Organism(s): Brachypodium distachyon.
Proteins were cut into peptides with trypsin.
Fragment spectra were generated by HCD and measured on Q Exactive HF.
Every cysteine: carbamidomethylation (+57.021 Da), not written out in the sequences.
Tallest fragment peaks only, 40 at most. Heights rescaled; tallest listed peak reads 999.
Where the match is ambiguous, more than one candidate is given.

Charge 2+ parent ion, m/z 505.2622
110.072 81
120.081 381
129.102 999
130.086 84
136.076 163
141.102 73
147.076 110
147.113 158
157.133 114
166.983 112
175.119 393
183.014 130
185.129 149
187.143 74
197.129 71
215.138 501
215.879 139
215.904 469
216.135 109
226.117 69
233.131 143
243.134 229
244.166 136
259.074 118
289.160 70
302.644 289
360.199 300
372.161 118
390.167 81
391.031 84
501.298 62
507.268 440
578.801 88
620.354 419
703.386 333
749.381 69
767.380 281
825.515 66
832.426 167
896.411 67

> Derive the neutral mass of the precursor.
Take the m/z, subtract 1.00728, multiply what remains by 2, and you get 1008.510 Da.

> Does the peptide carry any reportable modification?
Yes - oxidation on M3.

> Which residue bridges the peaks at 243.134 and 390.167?
A gap of 147.033 fits methionine (M) with oxidation, residue mass 147.035.

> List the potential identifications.
IEM(+15.99)LFANR - 0.99

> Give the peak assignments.
120.081: imm. F, 175.119: y1+, 215.138: a2+, 243.134: b2+, 289.160: y2+, 360.199: y3+, 372.161: b3-H2O+, 390.167: b3+, 507.268: y4+, 620.354: y5+, 703.386: y6-CH4SO+, 767.380: y6+, 832.426: y7-CH4SO+